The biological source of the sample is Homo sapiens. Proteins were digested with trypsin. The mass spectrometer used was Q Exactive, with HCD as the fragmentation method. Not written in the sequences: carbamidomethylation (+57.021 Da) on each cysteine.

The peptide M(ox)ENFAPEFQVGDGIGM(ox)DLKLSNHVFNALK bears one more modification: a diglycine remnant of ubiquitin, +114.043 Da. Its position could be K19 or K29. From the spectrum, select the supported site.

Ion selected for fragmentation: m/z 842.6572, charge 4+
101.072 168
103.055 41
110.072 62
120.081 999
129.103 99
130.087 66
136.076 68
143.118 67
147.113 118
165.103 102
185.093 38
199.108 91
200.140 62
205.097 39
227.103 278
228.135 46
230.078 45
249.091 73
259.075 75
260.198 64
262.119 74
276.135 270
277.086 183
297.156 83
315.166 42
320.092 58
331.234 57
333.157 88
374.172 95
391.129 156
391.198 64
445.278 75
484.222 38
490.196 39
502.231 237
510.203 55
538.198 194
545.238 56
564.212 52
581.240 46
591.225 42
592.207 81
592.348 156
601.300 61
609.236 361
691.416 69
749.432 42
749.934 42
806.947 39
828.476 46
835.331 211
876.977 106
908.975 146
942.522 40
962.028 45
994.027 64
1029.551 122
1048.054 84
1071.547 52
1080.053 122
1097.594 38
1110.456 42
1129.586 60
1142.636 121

K19 fits y5 at 592.348, y9 at 1029.551 and y10 at 1142.636; the alternative, K29, fails to. The modification lies on K19, hence M(ox)ENFAPEFQVGDGIGM(ox)DLK(gg)LSNHVFNALK.

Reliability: 99%
Assignments:
- 101.072: imm. Q
- 110.072: imm. H
- 120.081: imm. F
- 129.103: y1-18
- 130.087: y1-17
- 147.113: y1
- 199.108: int PE-28
- 200.140: int QV-28
- 227.103: int PE
- 228.135: int QV
- 230.078: int GDG
- 249.091: a2
- 259.075: b2-18
- 260.198: y2
- 262.119: int NF
- 276.135: int FQ
- 277.086: b2
- 297.156: int LSN-18
- 315.166: int LSN
- 320.092: int GM(ox)D
- 331.234: y3
- 333.157: int NFA
- 374.172: int PEF
- 391.129: b3
- 445.278: y4
- 502.231: int PEFQ
- 510.203: a4
- 538.198: b4
- 545.238: b5-64
- 581.240: a5
- 591.225: b5-18
- 592.207: b5-17
- 592.348: y5
- 601.300: int PEFQV
- 609.236: b5
- 691.416: y6
- 749.432: y12^2+
- 749.934: y12^2+ 13C
- 806.947: y13^2+
- 828.476: y7
- 835.331: b7
- 876.977: y15-64^2+
- 908.975: y15^2+
- 942.522: y8
- 962.028: y17-64^2+
- 994.027: y17^2+
- 1029.551: y9
- 1048.054: y19-64^2+
- 1071.547: y19-17^2+
- 1080.053: y19^2+
- 1097.594: y20-64^2+
- 1110.456: b9
- 1129.586: y20^2+
- 1142.636: y10